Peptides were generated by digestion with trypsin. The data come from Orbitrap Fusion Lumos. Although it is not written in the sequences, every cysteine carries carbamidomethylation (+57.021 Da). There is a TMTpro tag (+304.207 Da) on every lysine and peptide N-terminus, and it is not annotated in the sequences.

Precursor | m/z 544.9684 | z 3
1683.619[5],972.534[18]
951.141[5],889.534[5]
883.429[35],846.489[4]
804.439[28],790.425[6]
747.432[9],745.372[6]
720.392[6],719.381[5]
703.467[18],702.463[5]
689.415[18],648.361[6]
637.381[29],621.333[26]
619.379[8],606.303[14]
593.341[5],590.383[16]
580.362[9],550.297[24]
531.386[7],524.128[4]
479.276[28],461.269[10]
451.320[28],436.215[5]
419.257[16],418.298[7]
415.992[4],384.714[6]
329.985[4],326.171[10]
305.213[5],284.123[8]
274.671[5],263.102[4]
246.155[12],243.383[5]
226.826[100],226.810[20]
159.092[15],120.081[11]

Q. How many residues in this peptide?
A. It has 9 residues.

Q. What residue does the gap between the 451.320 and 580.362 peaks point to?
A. They sit 129.042 apart, and that matches glutamate (E) (residue mass 129.043).

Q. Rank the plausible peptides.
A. NMAFDLGEK
Estimated confidence: near certain, 99%

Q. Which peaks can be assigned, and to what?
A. 120.08 immonium F | 305.21 tag ion | 419.26 b(1) | 451.32 y(1) | 550.30 b(2) | 580.36 y(2) | 593.34 a(3) | 621.33 b(3) | 637.38 y(3) | 883.43 b(5)

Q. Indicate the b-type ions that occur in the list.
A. b1, b2, b3 and b5.

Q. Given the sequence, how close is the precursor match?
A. Expected m/z 544.9686; deviation -0.3 ppm.